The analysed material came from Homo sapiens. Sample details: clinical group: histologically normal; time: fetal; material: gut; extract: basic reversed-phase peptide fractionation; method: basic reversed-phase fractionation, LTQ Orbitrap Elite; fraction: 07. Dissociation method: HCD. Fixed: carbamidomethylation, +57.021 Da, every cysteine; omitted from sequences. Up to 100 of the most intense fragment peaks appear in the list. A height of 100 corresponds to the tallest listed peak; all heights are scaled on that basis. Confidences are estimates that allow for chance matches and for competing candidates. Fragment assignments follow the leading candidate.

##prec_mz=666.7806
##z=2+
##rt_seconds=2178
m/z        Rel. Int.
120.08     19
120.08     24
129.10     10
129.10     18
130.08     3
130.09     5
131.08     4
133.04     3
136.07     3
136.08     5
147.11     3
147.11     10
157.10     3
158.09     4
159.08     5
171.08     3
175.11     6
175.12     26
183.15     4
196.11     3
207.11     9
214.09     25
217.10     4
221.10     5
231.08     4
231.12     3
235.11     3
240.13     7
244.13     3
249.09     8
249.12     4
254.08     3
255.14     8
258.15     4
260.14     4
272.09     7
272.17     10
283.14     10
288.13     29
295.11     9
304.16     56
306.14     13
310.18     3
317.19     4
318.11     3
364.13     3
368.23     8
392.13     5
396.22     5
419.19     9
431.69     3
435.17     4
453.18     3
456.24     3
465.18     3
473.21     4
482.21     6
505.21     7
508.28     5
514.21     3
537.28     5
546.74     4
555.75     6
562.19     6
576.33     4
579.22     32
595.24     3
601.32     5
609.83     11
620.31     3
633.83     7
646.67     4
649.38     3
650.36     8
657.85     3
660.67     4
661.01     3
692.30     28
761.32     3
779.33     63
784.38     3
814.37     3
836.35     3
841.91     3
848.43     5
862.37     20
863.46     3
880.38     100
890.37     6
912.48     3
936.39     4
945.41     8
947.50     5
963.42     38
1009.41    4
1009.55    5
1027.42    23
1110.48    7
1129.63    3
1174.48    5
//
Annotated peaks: 120.08 [imm. F], 131.08 [a_2], 158.09 [y_1-NH3], 159.08 [b_2], 175.12 [y_1], 221.10 [int(M(ox)T-CO)], 231.08 [int(M(ox)T-H2O)], 235.11 [int(SF)], 249.09 [int(M(ox)T)], 288.13 [b_3-H2O], 295.11 [int(FM(ox))], 304.16 [y_2], 306.14 [b_3], 419.19 [y_3], 431.69 [y_7-H2O++], 435.17 [b_4-H2O], 453.18 [b_4], 482.21 [y_8-CH4SO++], 505.21 [y_8-H2O++], 514.21 [y_8++], 562.19 [y_4-NH3], 579.22 [y_4], 692.30 [y_5], 761.32 [y_6-H2O], 779.33 [y_6], 862.37 [y_7-H2O], 880.38 [y_7], 963.42 [y_8-CH4SO], 1009.41 [y_8-H2O], 1027.42 [y_8], 1110.48 [y_9-CH4SO], 1174.48 [y_9]
Assignment: ASFM(ox)TSICDER (almost certain, 99%)
Mods: oxidation on M4
Calculated monoisotopic mass: 1331.5486 Da
Matched intensity: 60%
Backbone bonds with an ion: 9 of 10
From protein: ATP-citrate synthase (ACLY, P53396)
Organism: Homo sapiens